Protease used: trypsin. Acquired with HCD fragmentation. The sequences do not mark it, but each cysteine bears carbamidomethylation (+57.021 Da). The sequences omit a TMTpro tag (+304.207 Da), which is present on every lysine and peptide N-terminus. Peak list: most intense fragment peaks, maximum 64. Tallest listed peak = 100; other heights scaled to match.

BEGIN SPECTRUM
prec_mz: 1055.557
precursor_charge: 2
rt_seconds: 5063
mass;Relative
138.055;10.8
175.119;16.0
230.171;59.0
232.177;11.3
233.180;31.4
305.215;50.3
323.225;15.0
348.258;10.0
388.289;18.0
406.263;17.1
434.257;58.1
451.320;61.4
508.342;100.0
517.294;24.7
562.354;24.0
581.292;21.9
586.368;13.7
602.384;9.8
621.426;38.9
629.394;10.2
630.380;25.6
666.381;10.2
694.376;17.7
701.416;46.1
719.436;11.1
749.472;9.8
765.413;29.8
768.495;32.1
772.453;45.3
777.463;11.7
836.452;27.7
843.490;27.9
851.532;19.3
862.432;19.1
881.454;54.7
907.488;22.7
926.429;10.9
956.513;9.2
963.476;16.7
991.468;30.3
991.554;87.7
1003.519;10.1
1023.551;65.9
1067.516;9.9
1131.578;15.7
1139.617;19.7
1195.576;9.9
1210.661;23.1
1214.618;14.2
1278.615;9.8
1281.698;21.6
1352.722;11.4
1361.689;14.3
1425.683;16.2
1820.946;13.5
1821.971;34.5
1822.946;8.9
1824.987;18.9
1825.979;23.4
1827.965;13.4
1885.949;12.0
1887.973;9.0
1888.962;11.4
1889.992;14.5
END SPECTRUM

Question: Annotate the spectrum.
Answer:
451.320 y1 +K
508.342 y2 +G
621.426 y3 +L
768.495 y4 +F
434.257 b1 +E
581.292 b2 +M[Oxidation]
694.376 b3 +L
765.413 b4 +A
836.452 b5 +A
907.488 b6 +A
1067.516 b7 +C
1195.576 b8 +Q
851.532 y5-CH4SO
1139.617 y7-CH4SO
1210.661 y8-CH4SO
1281.698 y9-CH4SO
517.294 b2-CH4SO
630.380 b3-CH4SO
701.416 b4-CH4SO
772.453 b5-CH4SO
843.490 b6-CH4SO
1003.519 b7-CH4SO
1131.578 b8-CH4SO
1278.615 b9-CH4SO
1425.683 b10-CH4SO
406.263 a1
666.381 a3
1023.551 parent-CH4SO++
305.215 whole tag

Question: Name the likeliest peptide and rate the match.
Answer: EM[Oxidation]LAAACQM[Oxidation]FLGK [99%]

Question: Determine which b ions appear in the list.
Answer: b1, b2, b3, b4, b5, b6, b7 and b8.

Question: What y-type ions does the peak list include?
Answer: y1, y2, y3 and y4.

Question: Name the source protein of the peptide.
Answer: Flotillin-1 (FLOT1, O75955, Homo sapiens), residues 79 to 91.

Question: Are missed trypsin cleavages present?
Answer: No.